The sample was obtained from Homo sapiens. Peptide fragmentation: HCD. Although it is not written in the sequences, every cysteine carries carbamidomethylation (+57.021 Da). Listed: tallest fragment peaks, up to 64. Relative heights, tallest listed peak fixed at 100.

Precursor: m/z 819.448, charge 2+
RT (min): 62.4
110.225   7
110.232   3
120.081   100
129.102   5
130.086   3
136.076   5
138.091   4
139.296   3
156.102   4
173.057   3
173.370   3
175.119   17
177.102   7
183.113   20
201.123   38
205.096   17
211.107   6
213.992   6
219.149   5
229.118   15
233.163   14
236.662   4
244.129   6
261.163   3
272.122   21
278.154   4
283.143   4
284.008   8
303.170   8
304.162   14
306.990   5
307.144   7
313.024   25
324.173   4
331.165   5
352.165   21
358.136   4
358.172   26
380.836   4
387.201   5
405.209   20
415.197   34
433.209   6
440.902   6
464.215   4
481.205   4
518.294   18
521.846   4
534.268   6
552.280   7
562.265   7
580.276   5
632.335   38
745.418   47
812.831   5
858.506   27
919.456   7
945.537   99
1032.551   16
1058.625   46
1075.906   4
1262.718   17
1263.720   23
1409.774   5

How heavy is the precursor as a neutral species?
With 1.00728 as the proton mass, (m/z − 1.00728) × 2 = 1636.881 Da.

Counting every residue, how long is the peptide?
Residues: 14.

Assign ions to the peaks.
mz,ion
120.08,immonium F
175.12,y1
177.10,internal FG-CO
201.12,a2
205.10,internal FG
211.11,b2-H2O
229.12,b2
304.16,y2
352.17,internal FGF
358.17,b3-H2O
387.20,y3-H2O
405.21,y3
415.20,b4-H2O
433.21,b4
518.29,y4
552.28,a5
562.27,b5-H2O
580.28,b5
632.34,y5
745.42,y6
858.51,y7
945.54,y8
1058.63,y9
1262.72,y11
1263.72,y11 13C
1409.77,y12

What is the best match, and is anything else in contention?
EVFGFISLLNLTER (99%)

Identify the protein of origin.
BRCA2 and CDKN1A-interacting protein (BCCIP, Q9P287), residues 123 to 136.

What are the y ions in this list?
y1, y2, y3, y4, y5, y6, y7, y8, y9, y11 and y12.